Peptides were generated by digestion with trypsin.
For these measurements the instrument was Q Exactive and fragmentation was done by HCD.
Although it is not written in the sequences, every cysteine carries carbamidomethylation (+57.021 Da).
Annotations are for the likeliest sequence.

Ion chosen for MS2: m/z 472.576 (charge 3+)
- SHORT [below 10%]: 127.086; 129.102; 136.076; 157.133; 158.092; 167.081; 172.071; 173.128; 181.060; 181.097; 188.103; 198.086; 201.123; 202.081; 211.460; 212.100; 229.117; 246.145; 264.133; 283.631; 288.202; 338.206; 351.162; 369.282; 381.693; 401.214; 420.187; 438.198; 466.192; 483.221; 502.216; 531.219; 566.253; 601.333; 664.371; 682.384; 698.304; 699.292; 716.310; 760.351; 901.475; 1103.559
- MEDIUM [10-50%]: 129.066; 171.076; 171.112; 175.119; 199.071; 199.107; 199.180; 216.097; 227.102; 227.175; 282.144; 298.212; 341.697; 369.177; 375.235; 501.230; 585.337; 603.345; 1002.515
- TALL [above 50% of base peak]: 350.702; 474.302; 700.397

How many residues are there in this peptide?
The peptide is 13 residues long.

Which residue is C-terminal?
R = arginine.

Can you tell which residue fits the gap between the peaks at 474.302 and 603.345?
gap=129.043; residue=glutamate (E); residue mass=129.043

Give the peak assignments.
y1 175.119 | y2 288.202 | y3 375.235 | y4 474.302 | y5 603.345 | y6 700.397 | y6^2 350.702 | y8 901.475 | y9 1002.515 | y10 1103.559 | b2 216.097 | y1-NH3 158.092 | y5-H2O 585.337 | y6-H2O 682.384 | y6-H2O^2 341.697 | b2-H2O 198.086 | b2-NH3 199.071 | b7-H2O 698.304 | b7-NH3 699.292 | a2 188.103 | int(PT-CO) 171.112 | int(SI-CO) 173.128 | int(PT-H2O) 181.097 | int(PT) 199.107 | int(SI) 201.123 | int(SN) 202.081 | int(PE) 227.102 | int(EV) 229.117 | int(PTTSN) 501.230

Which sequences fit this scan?
TNPTTSNPEVSIR, probability 99%

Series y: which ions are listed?
y1, y2, y3, y4, y5, y6, y8, y9 and y10.

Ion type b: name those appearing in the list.
b2.

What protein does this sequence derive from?
ATP synthase subunit beta, chloroplastic (atpB, P19366), residues 3 to 15.

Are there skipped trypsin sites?
Zero.